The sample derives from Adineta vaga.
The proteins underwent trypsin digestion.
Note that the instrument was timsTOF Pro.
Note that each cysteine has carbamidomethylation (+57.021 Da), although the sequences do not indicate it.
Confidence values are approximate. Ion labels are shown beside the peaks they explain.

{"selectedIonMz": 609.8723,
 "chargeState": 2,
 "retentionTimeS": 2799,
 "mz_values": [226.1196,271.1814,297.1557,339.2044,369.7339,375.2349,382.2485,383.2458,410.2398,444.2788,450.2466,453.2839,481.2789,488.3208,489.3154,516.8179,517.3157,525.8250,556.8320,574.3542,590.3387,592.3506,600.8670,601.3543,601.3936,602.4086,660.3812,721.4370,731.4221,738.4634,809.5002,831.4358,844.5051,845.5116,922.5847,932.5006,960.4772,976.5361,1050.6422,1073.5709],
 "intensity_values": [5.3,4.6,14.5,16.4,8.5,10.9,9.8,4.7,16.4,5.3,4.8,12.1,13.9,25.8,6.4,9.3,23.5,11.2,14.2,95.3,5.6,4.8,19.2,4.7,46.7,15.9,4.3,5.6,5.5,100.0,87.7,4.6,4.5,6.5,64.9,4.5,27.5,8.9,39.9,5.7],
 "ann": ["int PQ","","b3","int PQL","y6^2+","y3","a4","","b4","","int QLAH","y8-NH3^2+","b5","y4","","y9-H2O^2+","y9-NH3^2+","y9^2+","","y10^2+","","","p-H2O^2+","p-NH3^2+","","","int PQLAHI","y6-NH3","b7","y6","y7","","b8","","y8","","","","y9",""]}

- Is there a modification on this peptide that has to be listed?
  No reportable modification.

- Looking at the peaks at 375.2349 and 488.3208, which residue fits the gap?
  Observed 113.0859, residue mass 113.0841, matched to leucine or isoleucine (L/I).

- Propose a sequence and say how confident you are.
  1) APQLAHIISLR, probability 99%

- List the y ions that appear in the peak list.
  y3, y4, y6, y7, y8, y9 and y10.

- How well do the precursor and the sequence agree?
  Theoretical m/z 609.8695; mass error +4.6 ppm.

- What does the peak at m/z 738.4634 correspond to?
  The ion observed at m/z 738.4634 is y6. It represents the last 6 residues (HIISLR), charge 1+.

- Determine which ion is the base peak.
  At m/z 738.4634 the ion is y6, which denotes the last 6 residues (HIISLR), charge 1+.